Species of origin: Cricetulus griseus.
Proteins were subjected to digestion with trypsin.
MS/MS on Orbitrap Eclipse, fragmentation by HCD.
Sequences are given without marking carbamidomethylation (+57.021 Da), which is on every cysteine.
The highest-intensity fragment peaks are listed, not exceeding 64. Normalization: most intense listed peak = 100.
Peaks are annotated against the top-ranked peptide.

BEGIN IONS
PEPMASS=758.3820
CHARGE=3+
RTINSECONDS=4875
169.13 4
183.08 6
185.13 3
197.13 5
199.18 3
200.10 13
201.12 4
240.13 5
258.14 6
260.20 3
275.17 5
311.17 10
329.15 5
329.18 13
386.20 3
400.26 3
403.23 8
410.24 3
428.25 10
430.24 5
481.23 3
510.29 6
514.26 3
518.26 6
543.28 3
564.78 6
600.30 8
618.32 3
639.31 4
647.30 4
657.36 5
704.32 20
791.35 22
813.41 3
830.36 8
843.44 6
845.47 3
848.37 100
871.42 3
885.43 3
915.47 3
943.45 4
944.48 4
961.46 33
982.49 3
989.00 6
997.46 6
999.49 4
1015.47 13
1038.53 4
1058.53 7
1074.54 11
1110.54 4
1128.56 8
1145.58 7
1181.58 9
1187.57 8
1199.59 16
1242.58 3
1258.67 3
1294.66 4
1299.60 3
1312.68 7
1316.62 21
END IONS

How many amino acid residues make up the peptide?
Length: 25 residues.

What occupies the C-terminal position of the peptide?
K, lysine.

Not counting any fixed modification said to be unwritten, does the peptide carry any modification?
Yes, the following: deamidation on N10.

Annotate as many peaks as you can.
{"275.17": "y3 +GAK", "403.23": "y4 +Q", "518.26": "y5 +D", "647.30": "y6 +E", "704.32": "y7 +G", "791.35": "y8 +S", "848.37": "y9 +G", "961.46": "y10 +L", "481.23": "y10(2+)", "1074.54": "y11 +L", "1145.58": "y12 +A", "1258.67": "y13 +L", "258.14": "b3 +GVT", "329.18": "b4 +A", "428.25": "b5 +V", "543.28": "b6 +D", "600.30": "b7 +G", "1015.47": "b12", "1128.56": "b13 +L", "1199.59": "b14 +A", "1312.68": "b15 +L", "201.12": "y2-NH3", "386.20": "y4-NH3", "830.36": "y9-H2O", "943.45": "y10-H2O", "564.78": "y12-NH3(2+)", "999.49": "y22-H2O(2+)", "240.13": "b3-H2O", "311.17": "b4-H2O", "410.24": "b5-H2O", "997.46": "b12-H2O", "1110.54": "b13-H2O", "1181.58": "b14-H2O", "1294.66": "b15-H2O", "400.26": "a5", "185.13": "int AL"}

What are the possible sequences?
GVTAVDGTAN[+0.9840]GALALLGSGEDQGAK - high